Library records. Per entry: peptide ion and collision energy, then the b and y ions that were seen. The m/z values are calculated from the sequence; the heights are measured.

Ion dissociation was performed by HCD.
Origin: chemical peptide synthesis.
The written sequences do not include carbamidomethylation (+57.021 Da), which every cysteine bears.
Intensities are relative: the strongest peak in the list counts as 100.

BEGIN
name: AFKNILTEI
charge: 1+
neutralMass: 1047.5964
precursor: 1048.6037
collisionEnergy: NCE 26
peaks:
461.251(29) b4
574.335(100) b5
687.419(95) b6
788.466(50) b7
830.498(32) y7
917.509(79) b8
END

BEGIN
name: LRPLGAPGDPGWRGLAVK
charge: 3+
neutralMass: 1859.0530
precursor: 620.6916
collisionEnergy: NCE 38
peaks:
147.113(26) y1
244.166(1) y5++
246.181(8) y2
270.192(11) b2
317.218(2) y3
443.767(1) y8++
480.329(1) b4
487.324(1) y5
492.293(48) y9++
537.351(4) b5
608.388(15) b6
626.844(1) y12++
687.375(1) b13++
715.886(2) b14++
762.462(2) b8
772.428(3) b15++
807.947(10) b16++
829.504(3) y7
857.481(2) b17++
877.489(100) b9
886.526(9) y8
983.578(13) y9
1031.563(1) b11
1155.627(1) y11
1252.680(2) y12
END

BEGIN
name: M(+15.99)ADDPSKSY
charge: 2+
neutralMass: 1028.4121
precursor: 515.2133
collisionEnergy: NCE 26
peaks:
182.081(54) y1
219.080(43) b2
269.113(72) y2
291.150(5) y5++
334.107(22) b3
381.160(3) b7++
397.208(12) y3
424.676(11) b8++
449.134(54) b4
581.293(100) y5
633.218(10) b6
696.320(33) y6
761.313(29) b7
811.347(66) y7
848.345(24) b8
882.384(23) y8
END

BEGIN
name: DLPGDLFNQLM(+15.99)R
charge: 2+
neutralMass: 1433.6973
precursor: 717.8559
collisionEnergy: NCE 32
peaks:
175.119(6) y1
229.118(5) b2
322.154(6) y2
326.171(1) b3
383.193(14) b4
435.238(7) y3
498.219(1) b5
563.297(12) y4
603.800(100) y10++
611.304(1) b6
677.340(21) y5
824.408(27) y6
937.492(11) y7
1052.519(9) y8
1109.541(18) y9
1206.594(14) y10
END

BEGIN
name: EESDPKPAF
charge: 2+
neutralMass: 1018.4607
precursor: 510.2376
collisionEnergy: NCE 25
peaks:
166.086(37) y1
237.123(5) y2
259.092(14) b2
280.166(12) y5++
334.176(32) y3
337.679(1) y6++
346.124(1) b3
381.195(4) y7++
427.698(1) b8++
461.151(3) b4
462.271(6) y4
559.324(100) y5
674.351(10) y6
761.383(34) y7
854.389(6) b8
890.425(1) y8
END

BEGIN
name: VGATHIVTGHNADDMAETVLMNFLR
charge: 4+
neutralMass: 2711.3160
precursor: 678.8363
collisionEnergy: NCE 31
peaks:
157.097(2) b2
175.119(14) y1
228.134(2) b3
288.203(9) y2
340.681(2) y5++
397.223(5) y6++
435.271(10) y3
463.557(3) b14+++
466.241(6) b5
487.264(3) b10++
530.916(1) b16+++
544.286(7) b11++
549.314(48) y4
579.325(11) b6
579.804(6) b12++
607.613(4) b18+++
626.294(2) y16+++
637.318(9) b13++
645.301(2) y17+++
678.393(16) b7
680.355(92) y5
694.831(87) b14++
760.352(51) b15++
779.441(4) b8
793.439(100) y6
795.870(58) b16++
836.462(2) b9
860.391(40) b17++
892.507(17) y7
910.915(21) b18++
960.449(2) b19++
973.521(3) b10
993.555(9) y8
1016.991(2) b20++
1087.564(2) b11
1122.598(3) y9
1158.601(2) b12
1273.628(1) b13
1388.655(1) b14
1519.696(1) b15
END

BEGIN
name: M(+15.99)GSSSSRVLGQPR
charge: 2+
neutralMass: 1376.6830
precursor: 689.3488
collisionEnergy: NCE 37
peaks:
175.119(43) y1
205.064(65) b2
272.172(81) y2
413.256(40) y7++
456.772(48) y8++
457.252(92) y4
570.336(68) y5
615.831(100) y12++
669.404(90) y6
END

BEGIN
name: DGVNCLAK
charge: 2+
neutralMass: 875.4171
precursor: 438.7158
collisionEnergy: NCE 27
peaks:
147.113(15) y1
173.056(12) b2
218.150(15) y2
272.124(7) b3
303.157(3) y5++
331.234(6) y3
352.692(5) y6++
381.202(2) y7++
386.167(1) b4
491.265(15) y4
546.198(1) b5
605.308(100) y5
704.376(16) y6
730.319(1) b7
761.397(4) y7
END

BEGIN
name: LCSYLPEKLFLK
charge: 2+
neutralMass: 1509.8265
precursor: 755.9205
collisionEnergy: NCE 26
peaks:
147.113(9) y1
260.197(9) y2
274.122(31) b2
361.154(12) b3
407.265(6) y3
437.773(2) y7++
494.315(2) y8++
520.349(5) y4
524.217(19) b4
552.792(1) b9++
575.847(2) y9++
619.363(14) y10++
626.326(2) b10++
637.301(11) b5
648.444(5) y5
682.868(1) b11++
699.378(35) y11++
734.354(1) b6
777.487(2) y6
863.397(1) b7
874.540(100) y7
987.624(24) y8
991.492(1) b8
1104.576(4) b9
1150.687(14) y9
1237.719(52) y10
1251.644(8) b10
1364.728(6) b11
1397.750(2) y11
END

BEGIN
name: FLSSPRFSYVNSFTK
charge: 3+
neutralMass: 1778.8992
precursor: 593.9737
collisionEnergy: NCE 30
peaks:
147.113(5) y1
248.160(6) y2
261.160(9) b2
348.190(1) y6++
348.192(1) b3
395.229(2) y3
482.261(2) y4
596.304(4) y5
673.349(10) y11++
695.372(1) y6
716.865(7) y12++
760.381(100) y13++
816.923(19) y14++
END

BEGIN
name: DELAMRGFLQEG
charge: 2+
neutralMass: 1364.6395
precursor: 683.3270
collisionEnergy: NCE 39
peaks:
245.077(100) b2
358.161(22) b3
429.198(16) b4
716.340(16) b6
806.416(13) y7
920.429(32) b8
937.456(12) y8
1008.493(27) y9
1033.514(19) b9
1121.577(8) y10
1161.572(9) b10
END

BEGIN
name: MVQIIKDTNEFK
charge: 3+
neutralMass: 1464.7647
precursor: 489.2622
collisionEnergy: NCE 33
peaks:
147.113(100) y1
294.181(60) y2
441.222(33) y7++
472.259(15) b4
554.306(21) y9++
618.335(27) y10++
638.314(19) y5
667.869(23) y11++
753.341(28) y6
881.436(34) y7
994.520(23) y8
END

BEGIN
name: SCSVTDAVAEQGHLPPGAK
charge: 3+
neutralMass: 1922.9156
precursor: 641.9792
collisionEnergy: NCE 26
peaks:
147.113(5) y1
248.070(41) b2
335.102(11) b3
372.224(2) y4
434.170(1) b4
469.277(38) y5
535.218(1) b5
552.793(8) y11++
582.361(4) y6
602.328(6) y12++
695.360(19) y14++
745.884(70) y15++
776.441(5) y8
795.418(27) y16++
838.934(100) y17++
904.500(4) y9
1033.542(4) y10
1104.580(9) y11
1203.648(1) y12
END